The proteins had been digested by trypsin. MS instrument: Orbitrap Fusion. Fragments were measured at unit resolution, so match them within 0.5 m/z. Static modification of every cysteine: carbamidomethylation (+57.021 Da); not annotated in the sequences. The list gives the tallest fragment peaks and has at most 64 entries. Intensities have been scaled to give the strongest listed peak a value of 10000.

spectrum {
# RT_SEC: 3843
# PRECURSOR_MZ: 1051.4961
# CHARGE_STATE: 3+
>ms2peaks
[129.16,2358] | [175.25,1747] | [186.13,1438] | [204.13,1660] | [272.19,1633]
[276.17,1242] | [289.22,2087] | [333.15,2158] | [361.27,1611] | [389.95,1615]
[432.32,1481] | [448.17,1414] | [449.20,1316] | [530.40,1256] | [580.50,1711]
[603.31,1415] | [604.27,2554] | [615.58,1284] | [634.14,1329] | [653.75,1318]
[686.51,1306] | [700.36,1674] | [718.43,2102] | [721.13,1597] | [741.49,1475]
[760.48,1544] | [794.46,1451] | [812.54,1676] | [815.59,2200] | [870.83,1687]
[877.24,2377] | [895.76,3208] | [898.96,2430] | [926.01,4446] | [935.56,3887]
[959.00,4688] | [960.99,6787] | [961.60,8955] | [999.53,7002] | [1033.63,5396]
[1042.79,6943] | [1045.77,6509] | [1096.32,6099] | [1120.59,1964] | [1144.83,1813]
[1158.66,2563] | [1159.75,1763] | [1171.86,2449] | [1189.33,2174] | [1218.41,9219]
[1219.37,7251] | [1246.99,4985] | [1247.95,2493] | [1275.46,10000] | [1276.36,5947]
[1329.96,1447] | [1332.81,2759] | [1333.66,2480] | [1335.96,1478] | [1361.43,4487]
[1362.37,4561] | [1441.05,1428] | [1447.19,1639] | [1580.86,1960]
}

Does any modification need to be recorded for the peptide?
No, none to report.

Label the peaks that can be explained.
y6 = 741.49, y9++ +ASC = 530.40, y10 +V = 1158.66, y16++ = 926.01, y20++ = 1096.32, y22++ +PF = 1218.41, y22+++ = 812.54, y23++ +G = 1246.99, y25++ +DG = 1332.81, y26++ +G = 1361.43, y27++ +C = 1441.05, y27+++ = 961.60, y28+++ +D = 999.53, b3 +GVD = 272.19, b4 +C = 432.32, b8 = 718.43, b9 +P = 815.59, b28++ = 1447.19, b8-H2O = 700.36, a2 or y1-H2O = 129.16, b6 or y5 = 604.27, y24++ or b25++ = 1275.46, precursor-H2O+++ = 1045.77, y10 iso1 = 1159.75

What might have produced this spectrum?
GVDCGDGGPFGAVIVHNNEVVASCHNMVLK
Confidence: secure

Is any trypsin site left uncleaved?
No, none.

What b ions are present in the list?
b3, b4, b8, b9 and b28.